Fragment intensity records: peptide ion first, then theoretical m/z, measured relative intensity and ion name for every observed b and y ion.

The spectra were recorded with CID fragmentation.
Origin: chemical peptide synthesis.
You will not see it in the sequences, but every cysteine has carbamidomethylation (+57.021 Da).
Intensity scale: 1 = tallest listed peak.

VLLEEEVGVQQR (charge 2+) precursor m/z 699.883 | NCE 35
213.160	0.020 [b2]
303.178	0.100 [y2]
326.244	0.040 [b3]
431.236	0.660 [y3]
455.286	0.050 [b4]
530.305	0.200 [y4]
537.265	0.010 [y9(2+)]
584.329	0.090 [b5]
587.326	1.000 [y5]
593.807	0.260 [y10(2+)]
650.349	0.030 [y11(2+)]
686.394	0.270 [y6]
713.372	0.130 [b6]
812.440	0.560 [b7]
815.437	0.170 [y7]
869.461	0.200 [b8]
944.480	0.220 [y8]
968.530	0.570 [b9]
1073.522	0.150 [y9]
1096.589	0.120 [b10]
1186.606	0.090 [y10]
1224.647	0.070 [b11]

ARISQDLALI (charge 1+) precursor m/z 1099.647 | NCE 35
428.262	0.020 [b4]
556.320	0.050 [b5]
671.347	1.000 [b6]
672.393	0.020 [y6]
784.431	0.060 [b7]
855.468	0.090 [b8]
968.552	0.220 [b9]

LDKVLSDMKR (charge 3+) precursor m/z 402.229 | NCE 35
175.119	0.160 [y1]
217.631	1.000 [y3(2+)]
228.644	0.020 [b4(2+)]
229.118	0.130 [b2]
275.144	0.050 [y4(2+)]
285.186	0.020 [b5(2+)]
303.214	0.320 [y2]
318.660	0.120 [y5(2+)]
328.703	0.040 [b6(2+)]
357.213	0.050 [b3]
375.202	0.190 [y6(2+)]
386.216	0.030 [b7(2+)]
424.737	0.340 [y7(2+)]
434.254	0.100 [y3]
456.282	0.100 [b4]
488.784	0.630 [y8(2+)]
515.784	0.020 [b9(2+)]
546.298	0.570 [y9(2+)]
549.281	0.080 [y4]
569.366	0.050 [b5]
636.313	0.150 [y5]
656.398	0.030 [b6]
749.397	0.110 [y6]
771.425	0.260 [b7]
848.466	0.060 [y7]

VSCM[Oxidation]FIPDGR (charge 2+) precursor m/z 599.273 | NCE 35
232.140	0.160 [y2]
347.138	0.020 [b3]
444.220	1.000 [y4]
494.174	0.030 [b4]
506.223	0.330 [y8(2+)]
549.739	0.080 [y9(2+)]
557.304	0.110 [y5]
641.242	0.060 [b5]
704.373	0.090 [y6]
754.326	0.430 [b6]
851.408	0.070 [y7]
966.406	0.030 [b8]
1011.439	0.010 [y8]

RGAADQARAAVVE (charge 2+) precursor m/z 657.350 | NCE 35
247.129	0.030 [y2]
285.167	0.020 [b3]
356.204	0.060 [b4]
413.718	0.110 [b8(2+)]
449.236	0.030 [b9(2+)]
471.231	1.000 [b5]
484.755	0.150 [b10(2+)]
515.270	0.020 [y10(2+)]
534.289	0.500 [b11(2+)]
583.823	0.630 [b12(2+)]
599.290	0.050 [b6]
644.373	0.020 [y6]
670.327	0.040 [b7]
715.410	0.050 [y7]
826.428	0.250 [b8]
843.468	0.940 [y8]
958.495	0.040 [y9]
1029.532	0.030 [y10]
1100.569	0.040 [y11]
1157.591	0.120 [y12]

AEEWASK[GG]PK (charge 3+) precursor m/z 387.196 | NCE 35
147.113	0.020 [y1]
201.087	0.440 [b2]
243.655	0.070 [y3(2+)]
244.166	1.000 [y2]
287.171	0.270 [y4(2+)]
322.690	0.070 [y5(2+)]
330.130	0.190 [b3]
415.730	0.190 [y6(2+)]
458.712	0.220 [b7(2+)]
480.251	0.310 [y7(2+)]
486.303	0.160 [y3]
507.238	0.020 [b8(2+)]
516.209	0.080 [b4]
544.772	0.110 [y8(2+)]
573.336	0.490 [y4]
587.246	0.190 [b5]
644.373	0.080 [y5]
674.278	0.030 [b6]

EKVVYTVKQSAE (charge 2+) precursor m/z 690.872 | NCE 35
219.098	0.030 [y2]
258.145	0.140 [b2]
357.213	0.320 [b3]
360.700	0.020 [b6(2+)]
381.703	0.030 [y7(2+)]
410.234	0.120 [b7(2+)]
434.188	0.080 [y4]
456.282	0.300 [b4]
463.235	0.020 [y8(2+)]
474.282	0.300 [b8(2+)]
512.769	0.030 [y9(2+)]
538.311	0.060 [b9(2+)]
562.283	0.490 [y5]
581.827	0.130 [b10(2+)]
617.346	0.630 [b11(2+)]
619.345	0.330 [b5]
626.351	0.230 [y11(2+)]
661.352	0.490 [y6]
720.393	0.090 [b6]
762.399	0.570 [y7]
819.461	0.180 [b7]
925.463	1.000 [y8]
947.556	0.120 [b8]
1024.531	0.700 [y9]
1075.615	0.070 [b9]
1123.599	0.370 [y10]
1162.647	0.060 [b10]
1233.684	0.030 [b11]

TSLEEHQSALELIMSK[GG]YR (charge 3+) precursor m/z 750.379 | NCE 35
338.182	0.180 [y2]
399.700	0.030 [y5(2+)]
431.214	0.010 [b4]
456.707	0.060 [b8(2+)]
492.225	0.020 [b9(2+)]
512.784	0.060 [y7(2+)]
548.767	0.100 [b10(2+)]
560.256	0.040 [b5]
577.305	0.030 [y8(2+)]
580.320	0.250 [y3]
613.288	0.570 [b11(2+)]
633.847	0.060 [y9(2+)]
667.352	0.690 [y4]
669.830	1.000 [b12(2+)]
697.315	0.050 [b6]
712.882	0.350 [y11(2+)]
726.372	0.370 [b13(2+)]
776.911	0.030 [y12(2+)]
791.893	0.090 [b14(2+)]
798.393	0.890 [y5]
825.374	0.060 [b7]
835.409	0.100 [b15(2+)]
845.441	0.060 [y13(2+)]
909.962	0.060 [y14(2+)]
911.477	0.350 [y6]
912.406	0.150 [b8]
956.478	0.210 [b16(2+)]
974.483	0.070 [y15(2+)]
983.443	0.080 [b9]
1024.561	0.090 [y7]
1031.025	0.050 [y16(2+)]
1038.009	0.110 [b17(2+)]
1074.541	0.010 [y17(2+)]
1096.527	0.090 [b10]
1153.603	0.030 [y8]
1225.570	0.120 [b11]
1338.654	0.110 [b12]
1451.738	0.100 [b13]
1582.778	0.020 [b14]

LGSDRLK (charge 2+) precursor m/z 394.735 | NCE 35
147.113	0.345 [y1]
171.113	0.414 [b2]
258.145	0.103 [b3]
260.197	0.172 [y2]
266.166	0.069 [y4(2+)]
309.682	0.621 [y5(2+)]
321.682	0.103 [b6(2+)]
338.193	1.000 [y6(2+)]
373.172	0.689 [b4]
416.298	0.621 [y3]
529.273	0.207 [b5]
531.325	0.172 [y4]
618.357	0.828 [y5]
642.357	0.517 [b6]
675.378	0.896 [y6]

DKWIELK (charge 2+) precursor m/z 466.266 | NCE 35
147.113	0.074 [y1]
244.129	0.167 [b2]
260.197	0.556 [y2]
344.705	0.019 [y5(2+)]
389.239	0.130 [y3]
393.213	0.537 [b6(2+)]
408.753	0.778 [y6(2+)]
430.208	0.204 [b3]
502.324	0.333 [y4]
543.293	0.111 [b4]
672.335	0.463 [b5]
688.403	1.000 [y5]
785.419	0.130 [b6]

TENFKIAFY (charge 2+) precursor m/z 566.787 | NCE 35
182.081	0.290 [y1]
231.098	0.320 [b2]
329.150	0.400 [y2]
345.140	0.050 [b3]
400.187	0.060 [y3]
402.716	0.020 [b7(2+)]
451.742	0.030 [y7(2+)]
476.250	0.500 [b8(2+)]
492.209	0.190 [b4]
513.271	0.150 [y4]
516.263	0.020 [y8(2+)]
620.304	0.100 [b5]
641.366	0.180 [y5]
733.388	0.140 [b6]
788.434	0.140 [y6]
804.425	0.410 [b7]
902.477	0.880 [y7]
951.493	1.000 [b8]

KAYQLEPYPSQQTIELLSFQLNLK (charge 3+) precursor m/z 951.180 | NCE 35
363.203	0.010 [b3]
374.240	0.150 [y3]
487.324	0.170 [y4]
491.261	0.020 [b4]
589.298	0.010 [b10(2+)]
602.850	0.020 [y10(2+)]
604.345	0.140 [b5]
615.382	0.190 [y5]
653.327	0.010 [b11(2+)]
659.392	0.030 [y11(2+)]
709.916	0.020 [y12(2+)]
717.357	0.080 [b12(2+)]
733.388	0.340 [b6]
762.451	0.590 [y6]
767.880	0.070 [b13(2+)]
773.946	0.010 [y13(2+)]
824.422	0.210 [b14(2+)]
830.441	0.060 [b7]
837.975	0.040 [y14(2+)]
849.483	1.000 [y7]
881.491	0.050 [y15(2+)]
888.944	0.260 [b15(2+)]
930.017	0.200 [y16(2+)]
962.567	0.270 [y8]
993.504	0.370 [b8]
1002.028	0.760 [b17(2+)]
1011.549	0.050 [y17(2+)]
1045.544	0.650 [b18(2+)]
1060.075	0.240 [y18(2+)]
1075.651	0.170 [y9]
1090.557	0.010 [b9]
1119.078	0.190 [b19(2+)]
1124.597	0.050 [y19(2+)]
1177.589	0.020 [b10]
1183.107	0.430 [b20(2+)]
1204.694	0.300 [y10]
1239.649	0.700 [b21(2+)]
1296.671	0.350 [b22(2+)]
1305.647	0.050 [b11]
1317.778	0.080 [y11]
1326.700	0.010 [y22(2+)]
1353.213	0.420 [b23(2+)]
1418.825	0.040 [y12]
1433.706	0.020 [b12]
1546.884	0.010 [y13]
1761.974	0.010 [y15]

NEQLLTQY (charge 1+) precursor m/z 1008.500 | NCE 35
310.140	0.020 [y2]
372.151	0.180 [b3]
411.187	0.040 [y3]
485.235	0.380 [b4]
524.271	0.090 [y4]
598.320	0.800 [b5]
637.356	0.130 [y5]
699.367	0.730 [b6]
765.414	0.150 [y6]
827.426	1.000 [b7]
894.457	0.010 [y7]

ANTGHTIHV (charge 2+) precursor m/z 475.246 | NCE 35
186.087	0.070 [b2]
255.145	0.180 [y2]
287.135	0.050 [b3]
303.672	0.050 [y5(2+)]
332.182	0.020 [y6(2+)]
368.229	0.040 [y3]
382.706	0.320 [y7(2+)]
416.707	1.000 [b8(2+)]
439.728	0.170 [y8(2+)]
469.277	0.040 [y4]
481.215	0.020 [b5]
582.263	0.030 [b6]
606.336	0.090 [y5]
663.357	0.210 [y6]
695.347	0.100 [b7]
764.405	0.180 [y7]
832.406	0.030 [b8]